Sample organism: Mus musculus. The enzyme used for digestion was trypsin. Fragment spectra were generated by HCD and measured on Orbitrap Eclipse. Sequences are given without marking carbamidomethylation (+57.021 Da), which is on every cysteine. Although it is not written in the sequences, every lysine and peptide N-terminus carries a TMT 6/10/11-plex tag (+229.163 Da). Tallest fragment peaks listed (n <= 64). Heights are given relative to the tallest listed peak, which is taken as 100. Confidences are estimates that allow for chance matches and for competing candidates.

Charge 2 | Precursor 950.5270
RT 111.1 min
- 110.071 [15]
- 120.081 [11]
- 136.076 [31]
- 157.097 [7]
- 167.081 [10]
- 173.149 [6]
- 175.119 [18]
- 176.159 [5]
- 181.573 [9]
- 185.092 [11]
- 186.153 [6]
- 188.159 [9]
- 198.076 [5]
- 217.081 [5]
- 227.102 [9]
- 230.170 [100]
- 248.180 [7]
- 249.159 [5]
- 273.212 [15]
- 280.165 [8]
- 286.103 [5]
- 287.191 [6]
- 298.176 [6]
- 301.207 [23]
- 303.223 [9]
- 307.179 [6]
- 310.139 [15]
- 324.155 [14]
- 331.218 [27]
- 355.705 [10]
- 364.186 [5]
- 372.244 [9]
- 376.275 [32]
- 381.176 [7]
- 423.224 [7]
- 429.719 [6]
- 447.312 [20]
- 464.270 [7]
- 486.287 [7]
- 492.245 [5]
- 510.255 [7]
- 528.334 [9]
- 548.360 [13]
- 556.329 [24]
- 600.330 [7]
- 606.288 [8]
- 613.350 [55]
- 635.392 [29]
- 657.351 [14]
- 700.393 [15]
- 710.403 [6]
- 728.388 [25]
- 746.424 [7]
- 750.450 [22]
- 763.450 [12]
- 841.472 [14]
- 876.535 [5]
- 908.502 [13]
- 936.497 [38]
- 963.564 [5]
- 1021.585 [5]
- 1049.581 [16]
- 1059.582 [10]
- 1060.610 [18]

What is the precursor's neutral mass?
1899.039 Da, calculated as (m/z − 1.00728) × 2.

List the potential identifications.
AANNGALPPDLSYIVR
Match probability: 99%

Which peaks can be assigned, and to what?
230.17 = whole tag, 613.35 = y(11)-H2O 2+, 136.08 = immonium Y, 728.39 = b(6), 301.21 = b(1), 750.45 = y(6), 175.12 = y(1), 273.21 = a(1), 310.14 = internal PPD, 700.39 = a(6), 657.35 = b(5), 841.47 = b(7), 1059.58 = y(9), 372.24 = b(2), 423.22 = internal LPPD, 600.33 = b(4), 510.26 = internal PPDLS, 486.29 = b(3), 364.19 = internal LSY

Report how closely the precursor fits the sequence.
Calculated m/z: 950.5281; error: -1.2 ppm.

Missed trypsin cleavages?
Missed sites: 0.

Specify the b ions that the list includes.
b1, b2, b3, b4, b5, b6 and b7.